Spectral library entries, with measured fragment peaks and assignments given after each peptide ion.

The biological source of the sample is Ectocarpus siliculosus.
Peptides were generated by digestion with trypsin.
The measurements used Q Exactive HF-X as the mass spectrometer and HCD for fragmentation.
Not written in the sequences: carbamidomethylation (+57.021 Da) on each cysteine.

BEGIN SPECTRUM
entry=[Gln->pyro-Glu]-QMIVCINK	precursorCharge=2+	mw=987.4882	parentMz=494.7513
70.066 (145)
72.081 (202) <immonium V>
81.071 (215)
84.081 (209) <immonium K-NH3>
86.097 (640) <immonium L/I>
95.086 (42)
102.092 (73)
114.565 (52)
120.081 (194)
123.117 (815)
129.102 (145) <y_1-H2O>
130.086 (44) <y_1-NH3>
136.076 (98)
143.094 (353)
143.116 (41)
145.050 (187)
147.113 (88) <y_1>
156.102 (40)
159.065 (38)
162.076 (52)
166.159 (79)
167.081 (87)
175.119 (53)
184.133 (205)
185.165 (56)
202.107 (999)
215.118 (47)
216.123 (180)
219.149 (34)
227.139 (77)
228.121 (55)
233.165 (122)
243.147 (61) <y_2-H2O>
245.150 (134)
246.129 (61)
250.155 (61)
260.106 (44)
261.157 (151) <y_2>
284.186 (210)
284.517 (71)
284.683 (319)
322.175 (34)
324.217 (61)
325.722 (77)
327.229 (42)
328.169 (35) <a_3>
346.149 (112)
356.163 (55) <b_3>
367.260 (52)
374.241 (44) <y_3>
378.910 (34)
384.735 (86)
425.773 (32)
426.274 (51)
485.286 (169)
526.325 (35)
528.332 (33)
534.271 (157) <y_4>
548.353 (41)
567.365 (38)
614.330 (46)
633.337 (92) <y_5>
685.390 (34)
727.409 (36)
END SPECTRUM
Estimated confidence: 0.99

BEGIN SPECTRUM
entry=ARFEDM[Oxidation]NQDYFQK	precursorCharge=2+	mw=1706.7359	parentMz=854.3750
120.081 (279) <immonium F>
129.102 (215) <y_1-H2O>
130.086 (130) <y_1-NH3>
136.076 (248) <immonium Y>
147.113 (214) <y_1>
165.102 (57)
211.119 (87) <b_2-NH3>
228.146 (59) <b_2>
239.150 (60)
240.134 (101)
257.161 (187) <y_2-H2O>
258.144 (336) <y_2-NH3>
275.171 (227) <y_2>
276.135 (99) <internal FQ>
279.098 (24) <internal DY>
283.144 (30) <internal YF-CO>
311.138 (32) <internal YF>
387.204 (53)
422.240 (237) <y_3>
504.257 (82) <b_4>
504.715 (29) <b_8++>
521.715 (30)
530.228 (51)
553.715 (58) <b_9-NH3++>
562.227 (121) <b_9++>
568.276 (31) <y_4-NH3>
585.304 (256) <y_4>
591.286 (34) <a_5>
612.253 (25)
619.283 (330) <b_5>
629.766 (38)
635.246 (27) <b_10-NH3++>
638.296 (44)
643.759 (42) <b_10++>
700.330 (48) <y_5>
766.321 (50) <b_6>
786.859 (57)
813.864 (131)
816.372 (34)
821.411 (38)
822.377 (999) <precursor-CH4SO++>
837.352 (27)
845.375 (34) <precursor-H2O++>
845.865 (131) <precursor-NH3++>
880.365 (47) <b_7>
942.435 (25) <y_7>
944.427 (37) <b_8-CH4SO>
1008.425 (59) <b_8>
1025.466 (64) <y_8-CH4SO>
1059.448 (289) <b_9-CH4SO>
1089.469 (65) <y_8>
1123.448 (348) <b_9>
1222.512 (122) <b_10-CH4SO>
1286.513 (193) <b_10>
1341.582 (59)
1369.584 (128) <b_11-CH4SO>
1405.585 (58) <a_11>
1433.580 (164) <b_11>
1469.628 (25)
1470.641 (27)
1497.636 (71) <b_12-CH4SO>
1533.650 (25) <a_12>
1561.639 (66) <b_12>
1562.632 (70) <b_12 iso1>
END SPECTRUM
Estimated confidence: 0.99